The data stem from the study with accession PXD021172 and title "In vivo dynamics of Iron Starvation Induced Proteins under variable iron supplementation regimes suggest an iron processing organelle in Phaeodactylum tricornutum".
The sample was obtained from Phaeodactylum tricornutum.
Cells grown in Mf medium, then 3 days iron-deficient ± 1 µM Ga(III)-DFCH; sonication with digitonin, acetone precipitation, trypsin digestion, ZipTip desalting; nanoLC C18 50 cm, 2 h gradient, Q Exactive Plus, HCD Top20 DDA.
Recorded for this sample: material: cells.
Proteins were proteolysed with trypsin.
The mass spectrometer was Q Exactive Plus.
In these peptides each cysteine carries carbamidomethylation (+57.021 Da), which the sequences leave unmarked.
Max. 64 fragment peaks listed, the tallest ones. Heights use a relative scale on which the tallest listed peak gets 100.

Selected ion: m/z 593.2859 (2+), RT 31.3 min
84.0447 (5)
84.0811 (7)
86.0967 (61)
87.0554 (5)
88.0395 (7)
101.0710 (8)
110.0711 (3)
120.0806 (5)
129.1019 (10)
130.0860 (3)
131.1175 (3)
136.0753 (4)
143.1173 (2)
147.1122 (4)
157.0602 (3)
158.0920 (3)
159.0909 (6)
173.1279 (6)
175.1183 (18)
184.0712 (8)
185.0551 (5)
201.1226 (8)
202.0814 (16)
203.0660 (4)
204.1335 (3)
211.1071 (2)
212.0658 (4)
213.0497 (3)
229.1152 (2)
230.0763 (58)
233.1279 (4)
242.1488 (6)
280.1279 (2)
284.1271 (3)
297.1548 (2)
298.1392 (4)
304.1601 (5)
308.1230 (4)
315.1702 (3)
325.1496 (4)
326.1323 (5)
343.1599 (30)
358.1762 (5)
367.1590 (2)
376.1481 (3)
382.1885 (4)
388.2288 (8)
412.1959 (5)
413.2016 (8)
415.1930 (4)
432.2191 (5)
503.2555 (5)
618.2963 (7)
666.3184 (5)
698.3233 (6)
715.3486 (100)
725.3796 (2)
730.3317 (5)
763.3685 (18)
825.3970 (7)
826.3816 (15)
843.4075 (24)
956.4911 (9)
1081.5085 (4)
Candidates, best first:
  NDIQPWQER	confident
Mods: none; Formula: C51H76N16O17; Calculated monoisotopic mass: 1184.5574 Da; Matched intensity: 75%; Backbone bonds with an ion: 7 of 8; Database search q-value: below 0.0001; Source protein: Photosystem II CP43 reaction center protein (psbC, A0A6B9XQU0); Organism: Phaeodactylum tricornutum
Assignments:
- y1, 175.1183
- y2, 304.1601
- y3, 432.2191
- y4, 618.2963
- y5, 715.3486
- y5^2, 358.1762
- y6, 843.4075
- y7, 956.4911
- b2, 230.0763
- b3, 343.1599
- y1-17, 158.0920
- y3-17, 415.1930
- y5-17, 698.3233
- y6-18, 825.3970
- y6-17, 826.3816
- y6-18^2, 413.2016
- b2-18, 212.0658
- b2-17, 213.0497
- b3-18, 325.1496
- b3-17, 326.1323
- a1, 87.0554
- a2, 202.0814
- internal-DI-28, 201.1226
- internal-DI, 229.1152
- internal-IQ, 242.1488
- internal-QPW, 412.1959
- Imm-E-18, 84.0447
- Imm-L/I, 86.0967
- Imm-D, 88.0395
- Imm-Q, 101.0710
- Imm-W, 159.0909